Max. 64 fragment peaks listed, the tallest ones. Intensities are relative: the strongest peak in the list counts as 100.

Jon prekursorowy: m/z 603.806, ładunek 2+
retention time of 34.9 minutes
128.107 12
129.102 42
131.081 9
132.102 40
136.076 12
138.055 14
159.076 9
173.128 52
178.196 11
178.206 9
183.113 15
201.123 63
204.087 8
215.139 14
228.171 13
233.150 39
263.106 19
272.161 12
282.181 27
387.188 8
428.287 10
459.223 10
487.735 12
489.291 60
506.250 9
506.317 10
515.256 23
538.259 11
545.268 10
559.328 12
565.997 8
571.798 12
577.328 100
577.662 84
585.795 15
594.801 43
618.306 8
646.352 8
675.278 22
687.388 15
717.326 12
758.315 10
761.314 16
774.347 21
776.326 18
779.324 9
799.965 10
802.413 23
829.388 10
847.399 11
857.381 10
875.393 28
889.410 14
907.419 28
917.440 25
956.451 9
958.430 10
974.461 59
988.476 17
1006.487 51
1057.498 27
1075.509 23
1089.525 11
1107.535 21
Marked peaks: 131.081 (GT-CO internal), 132.102 (y1), 159.076 (GT internal), 173.128 (a2), 183.113 (b2-H2O), 201.123 (b2), 215.139 (y2-H2O), 228.171 (VK internal), 233.150 (y2), 272.161 (y3-H2O), 282.181 (b3-H2O), 387.188 (y4-H2O), 428.287 (b4), 459.223 (b9²⁺), 487.735 (b10²⁺), 538.259 (b11²⁺), 545.268 (y11-H2O²⁺), 559.328 (b5), 594.801 (precursor-H2O²⁺), 687.388 (b7), 761.314 (y8-H2O), 779.324 (y8), 802.413 (b8), 889.410 (y9-H2O), 907.419 (y9), 917.440 (b9), 956.451 (b10-H2O), 974.461 (b10), 988.476 (y10-H2O), 1006.487 (y10), 1057.498 (b11-H2O), 1075.509 (b11), 1089.525 (y11-H2O), 1107.535 (y11)
Peptide matches:
- VTVKMGADDGTL (confidence 0.99)
Explained intensity: 55%
Bonds covered: 10 of 11
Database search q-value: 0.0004
From protein: Plastocyanin (LOC112274486, A9RT82)
Measured neutral mass: 1205.597 Da
Residues whose order the peaks leave open: G6-A7

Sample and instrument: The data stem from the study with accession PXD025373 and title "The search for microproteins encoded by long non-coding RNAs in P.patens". Sample from Physcomitrium patens. Sample preparation did not include digestion with a protease. Peptides were fragmented with HCD and the spectra were recorded on Q Exactive HF.